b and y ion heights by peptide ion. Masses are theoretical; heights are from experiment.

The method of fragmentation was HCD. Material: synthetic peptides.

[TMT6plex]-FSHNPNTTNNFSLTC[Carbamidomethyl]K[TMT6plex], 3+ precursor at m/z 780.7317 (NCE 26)
- (319.181,48) [y3(2+)]
- (358.190,238) [b4(2+)]
- (376.276,333) [y1]
- (406.716,95) [b5(2+)]
- (463.738,238) [b6(2+)]
- (514.262,143) [b7(2+)]
- (536.306,524) [y2]
- (564.785,48) [b8(2+)]
- (601.330,286) [b3]
- (621.807,286) [b9(2+)]
- (637.354,1000) [y3]
- (678.828,714) [b10(2+)]
- (715.372,905) [b4]
- (750.438,524) [y4]
- (752.363,667) [b11(2+)]
- (795.879,286) [b12(2+)]
- (813.411,238) [y12(2+)]
- (837.470,1000) [y5]
- (852.421,95) [b13(2+)]
- (902.944,48) [b14(2+)]
- (926.468,95) [b6]
- (984.539,333) [y6]
- (1027.516,48) [b7]
- (1098.582,238) [y7]
- (1212.624,190) [y8]
- (1313.672,143) [y9]

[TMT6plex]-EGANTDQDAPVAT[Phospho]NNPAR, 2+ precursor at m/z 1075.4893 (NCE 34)
- (175.119,130) [y1]
- (343.209,280) [y3]
- (359.213,300) [b1]
- (416.234,110) [b2]
- (457.252,130) [y4]
- (487.271,160) [b3]
- (571.295,340) [y5]
- (601.314,160) [b4]
- (702.362,100) [b5]
- (817.389,710) [b6]
- (823.346,20) [y7]
- (945.448,100) [b7]
- (1019.467,50) [y9]
- (1060.474,1000) [b8]
- (1090.504,90) [y10]
- (1131.512,370) [b9]
- (1228.564,20) [b10]
- (1327.633,140) [b11]
- (1333.590,20) [y12]
- (1398.670,70) [b12]

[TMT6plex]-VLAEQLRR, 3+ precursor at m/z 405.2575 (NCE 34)
- (166.114,30) [y2(2+)]
- (175.119,1000) [y1]
- (222.656,80) [y3(2+)]
- (286.685,970) [y4(2+)]
- (329.239,600) [b1]
- (331.220,50) [y2]
- (351.206,50) [y5(2+)]
- (386.725,90) [y6(2+)]
- (442.323,730) [b2]
- (443.267,300) [y7(2+)]
- (513.360,540) [b3]
- (520.327,220) [b7(2+)]
- (572.363,30) [y4]
- (642.402,260) [b4]
- (701.405,10) [y5]
- (770.461,60) [b5]
- (772.442,20) [y6]
- (883.545,20) [b6]
- (885.526,30) [y7]

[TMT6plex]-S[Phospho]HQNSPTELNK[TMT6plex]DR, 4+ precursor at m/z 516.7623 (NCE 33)
- (175.119,170) [y1]
- (267.617,50) [b2(2+)]
- (331.647,180) [b3(2+)]
- (381.227,20) [y4(2+)]
- (388.668,190) [b4(2+)]
- (397.169,30) [b1]
- (401.229,120) [y8(3+)]
- (432.184,120) [b5(2+)]
- (437.769,130) [y5(2+)]
- (502.290,80) [y6(2+)]
- (534.227,40) [b2]
- (552.814,220) [y7(2+)]
- (601.341,1000) [y8(2+)]
- (644.857,370) [y9(2+)]
- (662.286,20) [b3]
- (701.878,360) [y10(2+)]
- (765.907,30) [y11(2+)]